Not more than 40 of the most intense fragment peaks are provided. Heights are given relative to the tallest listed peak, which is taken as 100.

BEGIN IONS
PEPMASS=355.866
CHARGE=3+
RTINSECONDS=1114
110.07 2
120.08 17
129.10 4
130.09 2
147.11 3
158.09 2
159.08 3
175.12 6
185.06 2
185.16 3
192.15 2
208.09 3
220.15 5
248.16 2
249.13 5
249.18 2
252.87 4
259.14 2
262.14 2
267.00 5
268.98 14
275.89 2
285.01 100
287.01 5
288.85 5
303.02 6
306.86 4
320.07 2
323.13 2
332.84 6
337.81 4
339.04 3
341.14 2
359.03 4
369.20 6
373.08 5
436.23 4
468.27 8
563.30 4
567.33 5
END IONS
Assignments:
- y1, 175.12
- y3, 369.20
- y4, 468.27
- y5, 567.33
- y1-NH3, 158.09
- imm H, 110.07
Leading candidate: DNGVIVVGHR (0.90)
PTMs: none
Formula: C45H76N16O14
Explained intensity: 11%
Residues whose order the peaks leave open: D1-I5, G8-H9

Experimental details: The sample was digested using trypsin. MS instrument: Q Exactive | fragmentation: HCD.